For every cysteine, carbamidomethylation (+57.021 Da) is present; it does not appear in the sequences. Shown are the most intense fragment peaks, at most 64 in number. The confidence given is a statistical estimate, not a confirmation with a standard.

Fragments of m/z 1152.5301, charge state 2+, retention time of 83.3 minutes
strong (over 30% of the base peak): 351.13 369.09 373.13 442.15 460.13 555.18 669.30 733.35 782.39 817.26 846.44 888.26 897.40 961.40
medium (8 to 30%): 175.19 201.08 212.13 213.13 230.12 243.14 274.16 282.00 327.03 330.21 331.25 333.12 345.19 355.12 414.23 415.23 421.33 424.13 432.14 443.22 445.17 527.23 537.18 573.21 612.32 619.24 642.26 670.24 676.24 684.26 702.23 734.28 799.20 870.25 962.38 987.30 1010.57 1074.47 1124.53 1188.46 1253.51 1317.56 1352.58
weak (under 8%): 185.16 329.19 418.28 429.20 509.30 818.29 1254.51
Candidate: (+26.02)-EGCSLEDAVENIDIGGPTM(+15.99)VR (high, 90%)
Modifications: an acetaldehyde adduct on the N-terminus and oxidation on M19; Error: +2.0 ppm; Explained intensity: 59%; Bond coverage: 18 of 20; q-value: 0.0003
Peak identities:
y1: 175.19
y2: 274.16
y3: 421.33
y5: 619.24
y6: 676.24
y7: 733.35
y8: 846.44
y9: 961.40
y10: 1074.47
y11: 1188.46
y12: 1317.56
b2: 213.13
b3: 373.13
b4: 460.13
b5: 573.21
b6: 702.23
b7: 817.26
b8: 888.26
b9: 987.30
b3-H2O: 355.12
b4-H2O: 442.15
b5-H2O: 555.18
b6-H2O: 684.26
b7-H2O: 799.20
b8-H2O: 870.25
a2: 185.16
a3: 345.19
a4: 432.14
b4-H2O iso1: 443.22
y7 iso1: 734.28
b7 iso1: 818.29
y9 iso1: 962.38

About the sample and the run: Protein digestion was performed with trypsin. Mass spectrometer used: Orbitrap Fusion Lumos. Fragments were measured at unit resolution, so match them within 0.5 m/z.